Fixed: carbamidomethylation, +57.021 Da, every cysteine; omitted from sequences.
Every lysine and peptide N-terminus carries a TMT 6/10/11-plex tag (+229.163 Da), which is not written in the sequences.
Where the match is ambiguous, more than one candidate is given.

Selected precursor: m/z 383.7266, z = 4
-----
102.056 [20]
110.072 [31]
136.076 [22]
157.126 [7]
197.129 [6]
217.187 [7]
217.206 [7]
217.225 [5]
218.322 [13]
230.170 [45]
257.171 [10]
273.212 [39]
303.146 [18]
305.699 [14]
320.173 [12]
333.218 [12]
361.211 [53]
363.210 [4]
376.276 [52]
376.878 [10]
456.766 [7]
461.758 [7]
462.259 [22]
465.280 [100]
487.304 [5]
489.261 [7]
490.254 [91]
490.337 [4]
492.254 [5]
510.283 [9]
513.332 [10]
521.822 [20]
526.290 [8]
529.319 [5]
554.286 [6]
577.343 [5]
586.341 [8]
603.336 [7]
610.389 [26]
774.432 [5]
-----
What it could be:
1. MEIYRPHK - confident
PTMs: only the fixed ones | Molecular formula: C64[13C]8H116N16[15N]2O16S | Precursor mass error: +1.7 ppm | Explained intensity: 79% | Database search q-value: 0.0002 | Neutral mass: 1530.877 Da | Order taken from the database: Y4-R5
Fragment annotation:
102.056	immonium E
110.072	immonium H
136.076	immonium Y
230.170	tag ion
257.171	y2++
305.699	y3++
320.173	YR internal
333.218	a1
361.211	b1
376.276	y1
456.766	y5-NH3++
461.758	b5++
462.259	a2
465.280	y5++
490.254	b2
510.283	b6++
513.332	y2
521.822	y6++
554.286	YRPH internal
577.343	y7-H2O++
586.341	y7++
603.336	b3
610.389	y3

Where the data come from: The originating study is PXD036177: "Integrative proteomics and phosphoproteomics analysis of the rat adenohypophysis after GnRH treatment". The sample was obtained from Rattus norvegicus. Recorded for this sample: material: adenohypophysis; multiplexed conditions: negative control and GnRH (gonadorelin) treated. The digesting enzyme was trypsin. Acquisition: HCD on Q Exactive HF.